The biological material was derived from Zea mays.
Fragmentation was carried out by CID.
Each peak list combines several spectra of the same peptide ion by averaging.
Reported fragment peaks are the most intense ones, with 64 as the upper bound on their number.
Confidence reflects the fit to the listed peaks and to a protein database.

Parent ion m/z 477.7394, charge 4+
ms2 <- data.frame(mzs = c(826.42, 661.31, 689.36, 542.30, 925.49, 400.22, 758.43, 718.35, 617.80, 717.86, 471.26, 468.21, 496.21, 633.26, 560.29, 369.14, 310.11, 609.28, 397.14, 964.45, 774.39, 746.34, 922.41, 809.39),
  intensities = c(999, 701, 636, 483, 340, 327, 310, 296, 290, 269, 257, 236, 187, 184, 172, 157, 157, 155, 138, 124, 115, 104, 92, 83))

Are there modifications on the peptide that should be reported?
Yes. To report: deamidation on N8.

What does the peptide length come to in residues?
Length: 19 residues.

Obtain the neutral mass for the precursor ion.
1906.928 Da, i.e. (m/z − 1.00728) × 4.

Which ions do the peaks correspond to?
826.42  y8+
661.31  y13++
689.36  y7+
542.30  y6+
925.49  y9+
400.22  y4+
718.35  y14++ M+1
617.80  y12++
717.86  y14++
471.26  y5+
560.29  y11++
310.11  int N[Deamidated]GH
609.28  y12-NH3++
397.14  int SN[Deamidated]GH
774.39  y15++
746.34  b15-NH3++
809.39  y8-NH3+

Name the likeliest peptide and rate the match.
DASSLLSN[Deamidated]GHVHFAAPAGR [99%]